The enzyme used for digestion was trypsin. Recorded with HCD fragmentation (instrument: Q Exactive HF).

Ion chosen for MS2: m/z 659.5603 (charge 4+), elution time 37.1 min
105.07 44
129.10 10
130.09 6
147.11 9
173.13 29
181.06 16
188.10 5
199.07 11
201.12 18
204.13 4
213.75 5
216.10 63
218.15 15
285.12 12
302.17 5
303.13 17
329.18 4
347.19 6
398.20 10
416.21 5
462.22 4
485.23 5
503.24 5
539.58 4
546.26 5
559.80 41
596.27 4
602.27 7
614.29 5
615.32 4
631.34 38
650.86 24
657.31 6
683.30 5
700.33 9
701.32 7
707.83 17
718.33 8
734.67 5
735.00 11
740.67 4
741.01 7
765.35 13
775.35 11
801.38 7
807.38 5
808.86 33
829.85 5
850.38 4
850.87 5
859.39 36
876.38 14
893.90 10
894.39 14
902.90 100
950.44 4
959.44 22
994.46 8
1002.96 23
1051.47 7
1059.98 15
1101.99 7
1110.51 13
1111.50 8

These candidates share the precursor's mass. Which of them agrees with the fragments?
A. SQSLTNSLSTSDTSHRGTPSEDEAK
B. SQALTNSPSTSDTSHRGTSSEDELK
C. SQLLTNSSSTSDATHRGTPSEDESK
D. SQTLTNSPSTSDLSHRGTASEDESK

Selected: A, SQSLTNSLSTSDTSHRGTPSEDEAK.

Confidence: 99%
Fragment assignments:
* 129.10 = y(1)-H2O
* 130.09 = y(1)-NH3
* 147.11 = y(1)
* 188.10 = a(2)
* 199.07 = b(2)-NH3
* 201.12 = y(2)-NH3
* 216.10 = b(2)
* 218.15 = y(2)
* 285.12 = b(3)-H2O
* 302.17 = internal SLT
* 303.13 = b(3)
* 329.18 = y(3)-H2O
* 347.19 = y(3)
* 398.20 = b(4)-H2O
* 416.21 = b(4)
* 462.22 = y(4)
* 539.58 = y(15)(3+)
* 602.27 = y(17)(3+)
* 657.31 = y(12)(2+)
* 700.33 = b(7)-H2O
* 701.32 = b(7)-NH3
* 707.83 = y(13)(2+)
* 718.33 = b(7)
* 740.67 = y(21)(3+)
* 741.01 = y(21)(3+) 13C
* 765.35 = y(14)(2+)
* 775.35 = y(7)
* 807.38 = y(23)(3+)
* 808.86 = y(15)(2+)
* 850.38 = y(16)-H2O(2+)
* 850.87 = y(16)-NH3(2+)
* 859.39 = y(16)(2+)
* 893.90 = y(17)-H2O(2+)
* 894.39 = y(17)-NH3(2+)
* 902.90 = y(17)(2+)
* 950.44 = y(18)-H2O(2+)
* 959.44 = y(18)(2+)
* 1002.96 = y(19)(2+)
* 1051.47 = y(20)-NH3(2+)
* 1059.98 = y(20)(2+)
* 1101.99 = y(21)-NH3(2+)
* 1110.51 = y(21)(2+)